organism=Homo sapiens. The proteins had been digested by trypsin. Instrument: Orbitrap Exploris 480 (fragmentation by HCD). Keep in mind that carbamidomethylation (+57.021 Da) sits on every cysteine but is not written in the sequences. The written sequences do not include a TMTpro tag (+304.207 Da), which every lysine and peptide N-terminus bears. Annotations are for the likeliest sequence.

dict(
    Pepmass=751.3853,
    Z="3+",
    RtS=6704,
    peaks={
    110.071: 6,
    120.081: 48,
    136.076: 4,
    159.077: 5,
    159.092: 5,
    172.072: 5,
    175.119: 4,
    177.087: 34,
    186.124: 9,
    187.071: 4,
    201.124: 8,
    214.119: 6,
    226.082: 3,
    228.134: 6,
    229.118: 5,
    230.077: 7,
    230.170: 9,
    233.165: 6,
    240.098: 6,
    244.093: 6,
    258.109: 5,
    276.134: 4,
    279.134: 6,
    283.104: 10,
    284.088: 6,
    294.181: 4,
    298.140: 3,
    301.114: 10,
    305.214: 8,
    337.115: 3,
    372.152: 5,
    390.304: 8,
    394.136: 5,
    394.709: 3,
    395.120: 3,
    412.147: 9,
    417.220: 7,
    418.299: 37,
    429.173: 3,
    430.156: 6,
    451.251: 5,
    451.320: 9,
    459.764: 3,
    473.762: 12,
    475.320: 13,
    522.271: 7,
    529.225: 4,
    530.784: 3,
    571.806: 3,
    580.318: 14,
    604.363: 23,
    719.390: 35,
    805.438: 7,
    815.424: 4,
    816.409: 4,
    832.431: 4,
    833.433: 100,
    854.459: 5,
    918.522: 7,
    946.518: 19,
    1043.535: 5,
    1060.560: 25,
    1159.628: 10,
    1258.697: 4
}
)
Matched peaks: 177.087 -> y2 | 418.299 -> b1 | 475.320 -> b2 | 604.363 -> b3 | 719.390 -> b4 | 833.433 -> b5 | 946.518 -> b6 | 1060.560 -> b7 | 1159.628 -> b8 | 1258.697 -> b9 | 159.077 -> y2-H2O | 815.424 -> b5-H2O | 816.409 -> b5-NH3 | 1043.535 -> b7-NH3 | 390.304 -> a1 | 805.438 -> a5 | 918.522 -> a6 | 172.072 -> internal-GN | 186.124 -> internal-NV-CO | 187.071 -> internal-GE | 201.124 -> internal-IS | 214.119 -> internal-NV | 226.082 -> internal-NE-H2O | 228.134 -> internal-NI | 229.118 -> internal-VE | 230.077 -> internal-DN | 240.098 -> internal-EQ-H2O | 244.093 -> internal-NE | 258.109 -> internal-EQ | 276.134 -> internal-QF | 283.104 -> internal-EGN-H2O | 301.114 -> internal-EGN | 372.152 -> internal-NEQ | 429.173 -> internal-GNEQ | 430.156 -> internal-EGNE | 120.081 -> imm(F) | 305.214 -> intact tag
Candidates, best first: {"LGEDNINVVEGNEQFISA": "99%"}
Formula: C91[13C]7H155N23[15N]2O35
Matched intensity: 77%
Cleavages seen: 10 of 17
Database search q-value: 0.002
Protein: Serine protease 1 (PRSS1, P00760)
Location: 73-90
Protein's organism: Bos taurus
Neutral mass: 2251.134 Da
Residues the ladder does not order: E10-I16, S17-A18